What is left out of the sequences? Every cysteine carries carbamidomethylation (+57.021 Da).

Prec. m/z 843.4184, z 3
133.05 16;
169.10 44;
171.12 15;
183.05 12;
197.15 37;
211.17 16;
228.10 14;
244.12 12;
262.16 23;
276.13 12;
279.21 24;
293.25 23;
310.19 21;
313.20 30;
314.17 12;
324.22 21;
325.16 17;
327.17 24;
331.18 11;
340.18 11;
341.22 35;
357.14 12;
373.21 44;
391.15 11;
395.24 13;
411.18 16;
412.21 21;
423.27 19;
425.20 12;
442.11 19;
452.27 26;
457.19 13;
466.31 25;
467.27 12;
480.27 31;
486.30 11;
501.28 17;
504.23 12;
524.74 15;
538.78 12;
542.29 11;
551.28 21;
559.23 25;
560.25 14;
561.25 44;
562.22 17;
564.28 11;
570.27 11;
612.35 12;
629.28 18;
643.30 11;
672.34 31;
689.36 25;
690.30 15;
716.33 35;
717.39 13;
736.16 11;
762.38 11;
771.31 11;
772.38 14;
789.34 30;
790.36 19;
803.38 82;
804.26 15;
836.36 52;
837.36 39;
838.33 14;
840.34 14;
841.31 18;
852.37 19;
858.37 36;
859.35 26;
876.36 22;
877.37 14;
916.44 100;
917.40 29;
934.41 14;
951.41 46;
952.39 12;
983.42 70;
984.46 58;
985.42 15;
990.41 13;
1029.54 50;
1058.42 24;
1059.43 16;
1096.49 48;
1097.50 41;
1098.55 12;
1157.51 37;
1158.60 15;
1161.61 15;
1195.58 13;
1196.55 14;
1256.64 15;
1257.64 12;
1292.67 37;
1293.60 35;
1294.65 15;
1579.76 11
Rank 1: SPINFTESLSCPVIFFQGLEDK (prob. 0.99)
PTMs: only the fixed ones
Monoisotopic mass: 2527.2305 Da
Error: +1.1 ppm
Intensity explained: 28%
Backbone bonds with an ion: 14 of 21
Protein: Peptidase S9, prolyl oligopeptidase active site region (Tery_1371, Q115Z2)
Neutral mass: 2527.233 Da
Residues the ladder does not order: S1-N4, T6-E7, L9-C11, D21-K22
Peak labels:
| m/z | ion |
|---|---|
| 244.12 | y2-H2O |
| 262.16 | y2 |
| 391.15 | y3 |
| 395.24 | b4-NH3 or b7²⁺ |
| 412.21 | b4 |
| 504.23 | y4 |
| 559.23 | b5 |
| 561.25 | y5 |
| 562.22 | y5+i |
| 643.30 | b6-NH3 |
| 689.36 | y6 |
| 690.30 | y6+i |
| 771.31 | b7-H2O |
| 789.34 | b7 |
| 790.36 | b7+i |
| 836.36 | y7 |
| 858.37 | b8-H2O |
| 876.36 | b8 |
| 877.37 | b8+i |
| 983.42 | y8 |
| 1096.49 | y9 |
| 1097.50 | y9+i |
| 1195.58 | y10 |
| 1292.67 | y11 |
| 1293.60 | y11+i |

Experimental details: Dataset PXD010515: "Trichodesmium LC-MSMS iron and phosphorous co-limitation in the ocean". Species: Trichodesmium erythraeum IMS101. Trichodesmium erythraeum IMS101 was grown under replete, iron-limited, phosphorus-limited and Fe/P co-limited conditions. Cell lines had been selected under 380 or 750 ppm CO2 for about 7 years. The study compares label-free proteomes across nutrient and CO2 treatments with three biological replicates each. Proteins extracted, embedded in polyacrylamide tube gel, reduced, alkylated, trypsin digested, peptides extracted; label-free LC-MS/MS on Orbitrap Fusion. Experimental condition: strain: IMS101. For digestion, trypsin was used. Measurements were performed with Orbitrap Fusion as the instrument. Fragment tolerance: 0.5 m/z.